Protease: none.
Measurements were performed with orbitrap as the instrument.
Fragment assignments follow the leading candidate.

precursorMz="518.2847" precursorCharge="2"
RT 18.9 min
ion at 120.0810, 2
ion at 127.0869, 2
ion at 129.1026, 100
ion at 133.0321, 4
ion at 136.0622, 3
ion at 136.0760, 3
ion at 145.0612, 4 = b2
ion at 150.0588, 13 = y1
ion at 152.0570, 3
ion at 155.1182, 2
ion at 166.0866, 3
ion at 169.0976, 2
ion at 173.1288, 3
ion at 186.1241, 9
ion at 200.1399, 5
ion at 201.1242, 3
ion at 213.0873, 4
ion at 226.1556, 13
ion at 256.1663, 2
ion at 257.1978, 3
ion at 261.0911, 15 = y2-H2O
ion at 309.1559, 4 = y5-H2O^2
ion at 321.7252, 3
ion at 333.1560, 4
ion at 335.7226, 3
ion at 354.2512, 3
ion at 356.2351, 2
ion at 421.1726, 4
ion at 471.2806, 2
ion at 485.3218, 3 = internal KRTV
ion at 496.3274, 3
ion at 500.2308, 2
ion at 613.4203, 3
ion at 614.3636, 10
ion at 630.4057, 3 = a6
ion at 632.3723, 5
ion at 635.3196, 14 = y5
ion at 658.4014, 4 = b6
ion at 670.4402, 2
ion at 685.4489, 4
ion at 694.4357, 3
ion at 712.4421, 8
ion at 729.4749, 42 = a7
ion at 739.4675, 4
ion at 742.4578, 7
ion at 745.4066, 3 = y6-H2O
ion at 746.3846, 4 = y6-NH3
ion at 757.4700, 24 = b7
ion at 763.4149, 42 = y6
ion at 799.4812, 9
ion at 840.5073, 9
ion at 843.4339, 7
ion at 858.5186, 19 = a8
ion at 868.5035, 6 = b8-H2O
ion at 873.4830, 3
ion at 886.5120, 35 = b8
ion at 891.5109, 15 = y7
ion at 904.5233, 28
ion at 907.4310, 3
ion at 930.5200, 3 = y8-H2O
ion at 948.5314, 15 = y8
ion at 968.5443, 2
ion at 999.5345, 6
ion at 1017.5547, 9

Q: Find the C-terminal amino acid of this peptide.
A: Methionine, written M.

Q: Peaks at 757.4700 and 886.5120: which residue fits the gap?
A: Gap 129.0420: glutamate (E), residue mass 129.0426.

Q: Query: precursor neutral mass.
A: 1034.555 Da [(m/z − 1.00728) × 2].

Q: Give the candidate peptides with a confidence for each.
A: {"SGKKRTVEM": "99%"}

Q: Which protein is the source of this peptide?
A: Hexokinase-1 (HK1, P19367), residues 547 to 555.

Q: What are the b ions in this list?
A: b2, b6, b7 and b8.

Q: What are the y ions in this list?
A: y1, y5, y6, y7 and y8.